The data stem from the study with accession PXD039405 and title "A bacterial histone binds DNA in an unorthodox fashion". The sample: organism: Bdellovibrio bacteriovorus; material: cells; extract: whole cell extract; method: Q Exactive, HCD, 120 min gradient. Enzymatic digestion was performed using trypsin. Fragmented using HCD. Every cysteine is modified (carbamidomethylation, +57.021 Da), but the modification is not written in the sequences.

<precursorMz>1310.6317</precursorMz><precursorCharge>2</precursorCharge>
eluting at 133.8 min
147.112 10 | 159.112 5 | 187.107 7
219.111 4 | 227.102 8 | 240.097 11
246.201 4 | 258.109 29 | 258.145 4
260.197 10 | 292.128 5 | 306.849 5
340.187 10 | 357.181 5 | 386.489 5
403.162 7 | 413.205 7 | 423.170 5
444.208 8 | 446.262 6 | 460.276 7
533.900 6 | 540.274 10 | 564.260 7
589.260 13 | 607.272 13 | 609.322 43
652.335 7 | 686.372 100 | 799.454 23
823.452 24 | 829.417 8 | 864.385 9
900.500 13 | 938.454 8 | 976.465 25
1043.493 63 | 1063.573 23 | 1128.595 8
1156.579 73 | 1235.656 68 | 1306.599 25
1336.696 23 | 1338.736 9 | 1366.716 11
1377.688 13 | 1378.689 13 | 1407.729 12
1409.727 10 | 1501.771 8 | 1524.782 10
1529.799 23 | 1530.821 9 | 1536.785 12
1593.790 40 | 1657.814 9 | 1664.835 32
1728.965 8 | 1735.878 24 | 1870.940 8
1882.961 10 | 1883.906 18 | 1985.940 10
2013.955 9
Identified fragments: 147.112 (y1 +K) | 260.197 (y2 +I) | 446.262 (y4 +AD) | 609.322 (y5 +Y) | 823.452 (y7 +TI) | 1235.656 (y11) | 1336.696 (y12 +T) | 1407.729 (y13 +A) | 1536.785 (y14 +E) | 1593.790 (y15 +G) | 1664.835 (y16 +A) | 1735.878 (y17 +A) | 1882.961 (y18 +F) | 2013.955 (y19 +M) | 187.107 (b2 +SV) | 444.208 (b4 +EQ) | 607.272 (b5 +Y) | 589.260 (b5-H2O) | 159.112 (a2) | 240.097 (internal AGE-H2O) | 258.109 (internal AGE) | 413.205 (internal PSID) | 423.170 (internal QYM)
Hits: {"SVEQYMFAAGEATPSIDTIYADIK": 0.99}
Mods: none
Cleavages seen: 16 of 23
Protein: Universal stress protein (Bd3193, Q6MIG5)
Protein's organism: Bdellovibrio bacteriovorus